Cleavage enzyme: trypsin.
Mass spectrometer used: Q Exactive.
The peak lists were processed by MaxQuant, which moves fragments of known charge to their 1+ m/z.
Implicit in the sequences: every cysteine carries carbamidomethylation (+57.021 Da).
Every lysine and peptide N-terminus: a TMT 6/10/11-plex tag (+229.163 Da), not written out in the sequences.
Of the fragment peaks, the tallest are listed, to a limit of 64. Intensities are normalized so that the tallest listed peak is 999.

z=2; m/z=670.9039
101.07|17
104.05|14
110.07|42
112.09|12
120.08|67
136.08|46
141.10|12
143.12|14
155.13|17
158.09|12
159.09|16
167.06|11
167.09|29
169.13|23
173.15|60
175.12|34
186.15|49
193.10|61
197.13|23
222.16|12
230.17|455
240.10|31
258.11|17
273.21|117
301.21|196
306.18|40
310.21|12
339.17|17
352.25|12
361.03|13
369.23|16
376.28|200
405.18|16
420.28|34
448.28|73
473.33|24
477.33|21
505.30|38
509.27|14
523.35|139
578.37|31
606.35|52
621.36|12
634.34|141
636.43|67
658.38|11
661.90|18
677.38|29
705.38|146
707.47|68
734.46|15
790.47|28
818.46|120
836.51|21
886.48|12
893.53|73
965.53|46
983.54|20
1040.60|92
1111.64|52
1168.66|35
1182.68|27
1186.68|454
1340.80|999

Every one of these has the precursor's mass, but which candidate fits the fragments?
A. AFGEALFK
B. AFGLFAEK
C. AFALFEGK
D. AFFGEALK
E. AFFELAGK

A. b and y ions with a match: 14 for A, 8 for B, 6 for C, 6 for D and 6 for E.

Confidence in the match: 99%
What each peak is:
376.28 y_1
523.35 y_2
636.43 y_3
707.47 y_4
836.51 y_5
893.53 y_6
1040.60 y_7
301.21 b_1
448.28 b_2
505.30 b_3
634.34 b_4
705.38 b_5
818.46 b_6
965.53 b_7
273.21 a_1
420.28 a_2
606.35 a_4
677.38 a_5
790.47 a_6
661.90 parent-H2O(2+)
1340.80 parent
240.10 internal-GEA-H2O
258.11 internal-GEA
405.18 internal-FGEA
120.08 imm F
230.17 intact tag